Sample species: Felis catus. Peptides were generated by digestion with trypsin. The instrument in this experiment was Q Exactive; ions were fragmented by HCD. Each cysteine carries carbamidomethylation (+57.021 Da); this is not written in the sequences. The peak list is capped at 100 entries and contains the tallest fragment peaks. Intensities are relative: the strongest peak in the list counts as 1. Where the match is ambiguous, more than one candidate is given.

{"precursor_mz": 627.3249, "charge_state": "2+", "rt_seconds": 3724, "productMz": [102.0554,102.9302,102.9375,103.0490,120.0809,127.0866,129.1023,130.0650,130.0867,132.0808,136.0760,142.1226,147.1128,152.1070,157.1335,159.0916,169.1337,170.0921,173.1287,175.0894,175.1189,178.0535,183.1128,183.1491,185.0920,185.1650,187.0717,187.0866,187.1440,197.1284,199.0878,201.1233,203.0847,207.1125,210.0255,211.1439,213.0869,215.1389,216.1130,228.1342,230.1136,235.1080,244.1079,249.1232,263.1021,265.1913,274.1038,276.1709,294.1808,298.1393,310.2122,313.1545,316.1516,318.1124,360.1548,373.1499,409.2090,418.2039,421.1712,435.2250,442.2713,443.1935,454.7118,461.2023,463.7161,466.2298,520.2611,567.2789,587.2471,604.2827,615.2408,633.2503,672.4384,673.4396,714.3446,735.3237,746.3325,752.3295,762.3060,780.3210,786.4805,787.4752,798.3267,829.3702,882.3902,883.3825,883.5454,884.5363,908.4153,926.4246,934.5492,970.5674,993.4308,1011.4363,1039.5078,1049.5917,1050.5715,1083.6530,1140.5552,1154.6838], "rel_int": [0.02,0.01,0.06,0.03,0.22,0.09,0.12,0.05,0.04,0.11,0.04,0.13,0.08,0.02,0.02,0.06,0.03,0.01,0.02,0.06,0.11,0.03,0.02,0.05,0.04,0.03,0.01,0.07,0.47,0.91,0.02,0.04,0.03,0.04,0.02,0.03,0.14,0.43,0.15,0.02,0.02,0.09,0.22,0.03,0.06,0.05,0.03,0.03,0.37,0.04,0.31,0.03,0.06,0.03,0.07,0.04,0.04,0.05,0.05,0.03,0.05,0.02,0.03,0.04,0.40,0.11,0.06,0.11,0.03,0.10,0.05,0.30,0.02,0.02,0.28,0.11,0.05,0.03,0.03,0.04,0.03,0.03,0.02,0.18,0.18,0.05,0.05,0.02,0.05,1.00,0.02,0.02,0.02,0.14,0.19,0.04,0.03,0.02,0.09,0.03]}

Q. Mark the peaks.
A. 147.1128: y1+ +K; 294.1808: y2+ +F; 409.2090: y3+ +D; 466.2298: y4+ +G; 567.2789: y5+ +T; 714.3446: y6+ +F; 829.3702: y7+ +D; 926.4246: y8+ +P; 463.7161: y8++; 1039.5078: y9+ +L; 520.2611: y9++; 1140.5552: y10+ +T; 215.1389: b2+ +IT; 129.1023: y1-H2O+; 130.0867: y1-NH3+; 276.1709: y2-H2O+; 908.4153: y8-H2O+; 454.7118: y8-H2O++; 197.1284: b2-H2O+; 310.2122: b3-H2O+; 187.1440: a2+; 183.1491: internal LP-CO; 185.0920: internal PD-CO; 211.1439: internal LP; 213.0869: internal PD; 235.1080: internal DF-CO; 249.1232: internal FT; 263.1021: internal DF; 274.1038: internal TGD; 360.1548: internal PDF; 421.1712: internal DFTG; 461.2023: internal PDFT; 633.2503: internal PDFTGD; 120.0809: immonium F

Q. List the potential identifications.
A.
1) ITLPDFTGDFK, 0.99

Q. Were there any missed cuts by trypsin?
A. Count: 0.

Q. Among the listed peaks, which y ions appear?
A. y1, y2, y3, y4, y5, y6, y7, y8, y9 and y10.

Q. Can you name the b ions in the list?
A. b2.

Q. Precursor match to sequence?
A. Calc. m/z 627.3243, error +1.0 ppm.